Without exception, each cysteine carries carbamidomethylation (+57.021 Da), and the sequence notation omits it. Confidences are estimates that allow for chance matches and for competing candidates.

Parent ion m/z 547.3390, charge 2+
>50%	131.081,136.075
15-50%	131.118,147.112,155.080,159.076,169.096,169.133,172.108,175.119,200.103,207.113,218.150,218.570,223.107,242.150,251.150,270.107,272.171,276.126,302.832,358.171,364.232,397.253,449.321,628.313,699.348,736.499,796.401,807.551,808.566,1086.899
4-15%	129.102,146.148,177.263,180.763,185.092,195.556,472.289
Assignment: SAQAIIIHLK
Assignment confidence: tentative, 50%
Runners-up: SAQAIILHLK [tentative, 50%]
Annotation, assuming the first:
y1-H2O 129.102
a2 131.081
y1 147.112
b2 159.076
b3-NH3 270.107
b4 358.171
int IIH 364.232
y3 397.253
y6 736.499
y7 807.551

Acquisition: Species in the dataset: Lodderomyces parapsilosis and Planoprotostelium fungivorum. Protease used: trypsin. For these measurements the instrument was Q Exactive HF.